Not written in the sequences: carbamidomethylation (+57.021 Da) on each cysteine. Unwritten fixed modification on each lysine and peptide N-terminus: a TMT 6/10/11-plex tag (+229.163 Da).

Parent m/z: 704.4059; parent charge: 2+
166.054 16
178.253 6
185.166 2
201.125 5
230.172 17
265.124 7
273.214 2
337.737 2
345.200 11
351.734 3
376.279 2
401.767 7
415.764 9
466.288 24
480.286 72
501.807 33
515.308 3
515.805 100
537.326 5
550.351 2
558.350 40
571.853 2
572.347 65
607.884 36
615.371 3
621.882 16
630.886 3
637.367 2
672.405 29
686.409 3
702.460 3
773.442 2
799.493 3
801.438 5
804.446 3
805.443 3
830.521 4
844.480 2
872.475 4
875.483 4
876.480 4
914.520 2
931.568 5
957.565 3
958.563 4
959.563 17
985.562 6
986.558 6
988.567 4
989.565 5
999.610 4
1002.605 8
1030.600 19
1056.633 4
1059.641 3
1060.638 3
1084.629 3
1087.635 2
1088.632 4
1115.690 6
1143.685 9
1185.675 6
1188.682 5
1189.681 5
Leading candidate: DKQEALVM(+15.99)
Certainty: 0.99
Chemical formula: C55[13C]8H108N12[15N]2O19S; Error: +9.1 ppm; Matched intensity: 60%; Backbone bonds with an ion: 7 of 7; Source protein: 4Fe-4S ferredoxin-type domain-containing protein (Dhaf_2910, B8FYL0); Protein positions: 87-94; Observed mass: 1406.797 Da; Peptide ends: one end was not made by the enzyme; Order not fixed by the main ion series: none
Labelled peaks: 166.054 [y1], 201.125 [y2-CH4SO], 230.172 [cleaved tag], 265.124 [y2], 345.200 [b1], 480.286 [b4²⁺], 515.805 [b5²⁺], 572.347 [b6²⁺], 615.371 [KQE internal], 621.882 [b7²⁺], 672.405 [precursor-CH4SO²⁺], 686.409 [KQEA internal], 702.460 [b2], 830.521 [b3], 931.568 [a4], 959.563 [b4], 999.610 [y7-CH4SO], 1002.605 [a5], 1030.600 [b5], 1115.690 [a6], 1143.685 [b6]

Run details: Sample origin: Desulfitobacterium hafniense DCB-2. Sample conditions: strain: DCB-2; material: cells; extract: OFF-Gel peptide fraction; fraction: 01. Proteins were proteolysed with trypsin. Acquisition details: instrument Orbitrap Fusion Lumos, fragmentation HCD.